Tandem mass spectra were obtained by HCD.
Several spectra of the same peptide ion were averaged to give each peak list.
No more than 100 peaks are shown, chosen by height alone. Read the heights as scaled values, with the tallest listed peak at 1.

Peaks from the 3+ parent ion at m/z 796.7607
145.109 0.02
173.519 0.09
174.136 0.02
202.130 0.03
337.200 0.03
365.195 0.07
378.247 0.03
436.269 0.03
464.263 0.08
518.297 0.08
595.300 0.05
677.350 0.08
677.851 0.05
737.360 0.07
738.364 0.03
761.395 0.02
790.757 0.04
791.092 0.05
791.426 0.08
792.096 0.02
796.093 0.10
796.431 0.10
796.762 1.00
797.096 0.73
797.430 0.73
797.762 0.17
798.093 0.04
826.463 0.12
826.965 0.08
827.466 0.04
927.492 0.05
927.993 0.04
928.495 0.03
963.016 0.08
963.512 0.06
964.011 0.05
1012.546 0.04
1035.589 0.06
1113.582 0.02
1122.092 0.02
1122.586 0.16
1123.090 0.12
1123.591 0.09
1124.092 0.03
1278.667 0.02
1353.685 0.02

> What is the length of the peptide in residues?
Residue count: 17.

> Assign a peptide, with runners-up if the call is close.
[iTRAQ4plex]-GYVASDTK[iTRAQ4plex]NEPAK[iTRAQ4plex]GC[Carbamidomethyl]SK[iTRAQ4plex] (0.99)

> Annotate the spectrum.
145.109 → cleaved tag
174.136 → a1
202.130 → b1
337.200 → a2
365.195 → b2
378.247 → y2
436.269 → a3
464.263 → b3
518.297 → y7++
595.300 → y4
677.350 → b10++
677.851 → b10++ iso1
737.360 → b6
738.364 → b6 iso1
761.395 → b12++
790.757 → p-H2O+++
791.092 → p-H2O+++ iso1
791.426 → p-H2O+++ iso2
796.762 → p+++
797.096 → p+++ iso1
797.430 → p+++ iso2
797.762 → p+++ iso3
826.463 → y11++
826.965 → y11++ iso1
827.466 → y11++ iso2
927.492 → y13++
927.993 → y13++ iso1
928.495 → y13++ iso2
963.016 → y14++
963.512 → y14++ iso1
964.011 → y14++ iso2
1012.546 → y15++
1035.589 → y7
1278.667 → y9
1353.685 → b10